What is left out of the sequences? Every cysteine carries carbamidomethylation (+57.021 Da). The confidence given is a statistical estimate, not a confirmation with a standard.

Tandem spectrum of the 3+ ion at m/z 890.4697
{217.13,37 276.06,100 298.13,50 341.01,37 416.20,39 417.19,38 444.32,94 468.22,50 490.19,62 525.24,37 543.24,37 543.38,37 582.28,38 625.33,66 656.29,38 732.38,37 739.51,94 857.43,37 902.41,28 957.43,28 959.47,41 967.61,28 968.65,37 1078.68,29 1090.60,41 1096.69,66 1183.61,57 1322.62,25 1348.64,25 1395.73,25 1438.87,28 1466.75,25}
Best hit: DCLTPVMAVNMLTQQEVPVVILAK, 90%
Precursor mass error: -4.8 ppm | Intensity explained: 32% | Backbone bonds with an ion: 6 of 23 | Order not fixed by the main ion series: D1-C2, L3-T4, P5-Q15, E16-V17, P18-V19, I21-K24
Identified fragments: 444.32 (y4), 543.38 (y5 +V), 739.51 (y7 +PV), 967.61 (y9 +EV), 1090.60 (y20²⁺), 276.06 (b2 +DC), 490.19 (b4 +LT)

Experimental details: Organism of origin: Homo sapiens. Recorded for this sample: strain: 201B7 induced pluripotent stem cell line (passage 32); material: cell lysate tryptic digest. Enzymatic digestion was performed using trypsin. For these measurements the instrument was TripleTOF 5600.